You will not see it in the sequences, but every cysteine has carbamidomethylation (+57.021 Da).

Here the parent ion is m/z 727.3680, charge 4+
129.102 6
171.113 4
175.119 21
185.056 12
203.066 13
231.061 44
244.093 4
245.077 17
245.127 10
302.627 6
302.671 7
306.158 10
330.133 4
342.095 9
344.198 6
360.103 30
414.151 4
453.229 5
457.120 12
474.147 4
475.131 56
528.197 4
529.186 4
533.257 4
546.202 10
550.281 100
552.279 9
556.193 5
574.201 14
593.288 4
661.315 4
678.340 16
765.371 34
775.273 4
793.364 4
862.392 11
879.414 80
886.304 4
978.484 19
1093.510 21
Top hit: VAPFVPEPKEEPKAEPEPAAAEETTSR
Reliability: low, 60%
Neutral mass: 2905.443 Da
Annotation: y1 = 175.119, y5 = 593.288, y7 = 793.364, b2 = 171.113, b15(3+) = 550.281, y2-17 = 245.127, internal PFV = 344.198
Probable co-eluting peptide: DDENVNSQPFMR [z=2] - b2 = 231.061, y2 = 306.158, b3 = 360.103, y3 = 453.229, b4 = 474.147, y5 = 678.340, y6 = 765.371, y7 = 879.414, y8 = 978.484

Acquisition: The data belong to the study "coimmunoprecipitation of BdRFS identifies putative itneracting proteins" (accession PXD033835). organism=Brachypodium distachyon. Conditions of this sample: material: leaf; health: healthy; extract: co-immunoprecipitation eluate, in-gel trypsin digest. Cleavage enzyme: trypsin. Precursors were fragmented using HCD; instrument: Q Exactive HF.